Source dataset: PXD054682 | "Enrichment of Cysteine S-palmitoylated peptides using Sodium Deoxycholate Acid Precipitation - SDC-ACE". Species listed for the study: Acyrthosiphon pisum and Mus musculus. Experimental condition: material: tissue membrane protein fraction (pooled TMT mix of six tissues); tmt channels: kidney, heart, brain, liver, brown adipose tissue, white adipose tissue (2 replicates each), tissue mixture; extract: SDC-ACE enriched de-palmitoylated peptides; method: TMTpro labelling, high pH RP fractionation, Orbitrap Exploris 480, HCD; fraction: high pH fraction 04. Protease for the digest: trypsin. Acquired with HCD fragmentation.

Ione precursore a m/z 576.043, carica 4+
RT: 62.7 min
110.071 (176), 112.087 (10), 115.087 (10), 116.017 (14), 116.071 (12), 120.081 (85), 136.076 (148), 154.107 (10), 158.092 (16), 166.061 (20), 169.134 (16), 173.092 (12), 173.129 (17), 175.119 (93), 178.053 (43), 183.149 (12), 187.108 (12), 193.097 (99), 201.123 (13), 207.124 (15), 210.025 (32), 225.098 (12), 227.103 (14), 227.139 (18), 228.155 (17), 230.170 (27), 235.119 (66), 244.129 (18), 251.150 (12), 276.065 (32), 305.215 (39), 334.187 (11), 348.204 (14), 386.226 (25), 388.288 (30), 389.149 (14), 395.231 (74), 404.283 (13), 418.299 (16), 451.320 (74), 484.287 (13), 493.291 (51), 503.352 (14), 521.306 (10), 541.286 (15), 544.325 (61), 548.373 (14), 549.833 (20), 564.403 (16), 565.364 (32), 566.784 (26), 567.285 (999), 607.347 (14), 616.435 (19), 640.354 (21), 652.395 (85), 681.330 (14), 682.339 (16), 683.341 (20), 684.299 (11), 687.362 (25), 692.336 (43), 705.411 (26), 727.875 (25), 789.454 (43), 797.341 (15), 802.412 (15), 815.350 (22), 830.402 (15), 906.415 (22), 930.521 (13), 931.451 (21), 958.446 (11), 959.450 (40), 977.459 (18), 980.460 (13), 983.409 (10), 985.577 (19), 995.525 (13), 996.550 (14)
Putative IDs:
1. GYPHLC[Carbamidomethyl]SIC[Carbamidomethyl]DLPVHSNK[TMTpro] (very high)
Molecular formula: C94[13C]7H158N26[15N]2O29S2 | Calculated monoisotopic mass: 2300.1366 Da | Explained intensity: 31% | Backbone bonds with an ion: 9 of 16 | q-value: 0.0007 | Measured neutral mass: 2300.143 Da | Order not fixed by the main ion series: G1-S7, P12-V13
Fragment matches:
ion	m/z
imm(H)	110.071
imm(Y)	136.076
a2	193.097
cleaved tag	305.215
internal PVH	334.187
internal PHL	348.204
y4-H2O++	386.226
internal IC[Carbamidomethyl]D	389.149
y4++	395.231
y1	451.320
y6-H2O++	484.287
y6++	493.291
y7++	549.833
y2	565.364
y8++	607.347
y3	652.395
y9++	687.362
y4	789.454
b7-H2O	797.341
b7	815.350
y6	985.577